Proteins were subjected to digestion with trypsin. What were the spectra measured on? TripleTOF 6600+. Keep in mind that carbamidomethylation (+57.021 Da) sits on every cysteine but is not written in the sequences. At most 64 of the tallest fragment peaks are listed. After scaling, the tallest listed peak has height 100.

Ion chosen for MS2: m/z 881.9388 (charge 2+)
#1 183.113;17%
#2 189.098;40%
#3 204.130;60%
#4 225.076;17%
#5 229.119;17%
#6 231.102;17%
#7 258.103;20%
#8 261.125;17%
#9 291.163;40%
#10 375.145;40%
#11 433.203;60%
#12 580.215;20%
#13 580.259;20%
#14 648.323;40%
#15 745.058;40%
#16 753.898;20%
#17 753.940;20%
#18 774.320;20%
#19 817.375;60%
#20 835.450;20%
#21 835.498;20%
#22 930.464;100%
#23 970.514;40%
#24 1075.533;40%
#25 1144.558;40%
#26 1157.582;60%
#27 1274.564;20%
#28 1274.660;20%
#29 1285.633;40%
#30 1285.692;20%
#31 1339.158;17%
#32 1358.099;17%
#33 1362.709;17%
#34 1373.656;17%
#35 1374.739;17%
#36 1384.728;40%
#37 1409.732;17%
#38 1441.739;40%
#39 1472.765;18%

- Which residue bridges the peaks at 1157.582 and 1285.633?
  Spacing 128.051 -> glutamine (Q), residue mass 128.059.

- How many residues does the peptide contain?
  16 residues in total.

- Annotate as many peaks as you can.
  {"y3+": 291.163, "y7+": 817.375, "y8+": 930.464, "y10+": 1157.582, "y11+": 1285.633, "y12+": 1384.728, "y13+": 1441.739, "b10+": 1075.533, "b11-H2O+": 1144.558}

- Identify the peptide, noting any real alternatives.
  YSAGVQNILESYFSGK, 99%

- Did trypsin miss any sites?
  Missed cleavages: none.

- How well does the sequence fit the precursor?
  Theoretical m/z = 881.9360, thus error = +3.2 ppm.

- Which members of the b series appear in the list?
  b10.

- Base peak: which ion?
  m/z 930.464 is due to y8+, that is, the last 8 residues (LESYFSGK), charge 1+.